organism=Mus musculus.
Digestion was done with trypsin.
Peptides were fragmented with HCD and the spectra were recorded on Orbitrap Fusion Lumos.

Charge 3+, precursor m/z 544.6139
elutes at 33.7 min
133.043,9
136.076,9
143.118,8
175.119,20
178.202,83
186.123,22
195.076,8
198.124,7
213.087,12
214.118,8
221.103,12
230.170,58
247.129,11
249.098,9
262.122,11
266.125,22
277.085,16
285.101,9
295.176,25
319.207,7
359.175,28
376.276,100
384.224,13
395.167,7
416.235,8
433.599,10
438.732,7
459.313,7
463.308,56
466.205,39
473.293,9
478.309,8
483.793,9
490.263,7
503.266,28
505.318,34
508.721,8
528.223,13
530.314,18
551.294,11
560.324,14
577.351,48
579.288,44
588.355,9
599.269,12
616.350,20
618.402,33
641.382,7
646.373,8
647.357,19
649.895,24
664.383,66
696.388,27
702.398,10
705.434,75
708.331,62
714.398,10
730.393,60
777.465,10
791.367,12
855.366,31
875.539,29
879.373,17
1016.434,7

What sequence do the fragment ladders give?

The precursor sits at m/z 544.6139 with charge 3+, so the neutral mass is 1630.820 Da.

Starting from water plus a proton (19.018), the y series reads from the C-terminus:
y1 376.276: +357.258 = K(+229.16)
y2 463.308: +87.032 = S
y3 577.351: +114.043 = N
y4 664.383: +87.032 = S
y5 777.465: +113.082 = L/I
Subtracting the last y ion from MH+: 854.36 = an open gap

b series from the N-terminal end, starting value H+ (1.007):
b2 266.125: +265.118 = tentatively H + Q, order unknown
b3 395.167: +129.042 = E
b4 466.205: +71.038 = A
b5 579.288: +113.083 = L/I
b6 708.331: +129.043 = E
b7 855.366: +147.035 = M(+15.99)

From these steps alone: (265.118 Da)EALEM[+15.9949]LSNSK[+229.1629]. Read L as L or I.

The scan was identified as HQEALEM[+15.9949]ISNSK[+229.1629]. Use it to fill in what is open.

265.118: HQ, 265.117 by calculation
The whole peptide comes to 1630.819 Da, against 1630.820 measured.

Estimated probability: 99%
Fragment assignments:
230.170	intact tag
249.098	b2-NH3
266.125	b2
376.276	y1
395.167	b3
463.308	y2
466.205	b4
551.294	a5
560.324	y3-NH3
577.351	y3
579.288	b5
646.373	y4-H2O
647.357	y4-NH3
664.383	y4
708.331	b6
777.465	y5
791.367	b7-CH4SO
855.366	b7